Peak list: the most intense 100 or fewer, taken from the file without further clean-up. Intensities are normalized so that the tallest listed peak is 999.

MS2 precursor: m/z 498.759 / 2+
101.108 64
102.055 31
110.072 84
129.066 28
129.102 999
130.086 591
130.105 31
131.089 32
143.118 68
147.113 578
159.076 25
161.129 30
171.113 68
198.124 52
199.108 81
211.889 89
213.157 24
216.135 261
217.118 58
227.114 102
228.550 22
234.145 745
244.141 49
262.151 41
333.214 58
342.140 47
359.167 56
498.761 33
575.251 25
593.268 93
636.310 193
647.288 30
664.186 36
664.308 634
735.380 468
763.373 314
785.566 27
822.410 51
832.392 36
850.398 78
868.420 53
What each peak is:
147.11 → y1
234.15 → y2
333.21 → y3
244.14 → b2
359.17 → b3
593.27 → b5
664.31 → b6
763.37 → b7
850.40 → b8
129.10 → y1-H2O
130.09 → y1-NH3
216.14 → y2-H2O
217.12 → y2-NH3
227.11 → b2-NH3
342.14 → b3-NH3
575.25 → b5-H2O
832.39 → b8-H2O
636.31 → a6
735.38 → a7
822.41 → a8
498.76 → prec^2
143.12 → int AV-CO
159.08 → int SA
171.11 → int AV
101.11 → imm. K
130.11 → y1-H2O 13C
131.09 → y1-NH3 13C
Top hit: SRDFSAVSK
Match confidence: 0.99
Modified residues: none; Formula: C42H69N13O15; Monoisotopic mass: 995.5036 Da; Intensity explained: 90%; Cleavages seen: 6 of 8; Order not shown by the fragments: S1-R2, F4-S5

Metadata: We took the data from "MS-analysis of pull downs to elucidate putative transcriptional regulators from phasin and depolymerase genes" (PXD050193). Source species: Cupriavidus necator H16. Digestion: trypsin. The instrument in this experiment was Q Exactive HF. Fragments with a clear isotope pattern were recalculated as singly charged ions.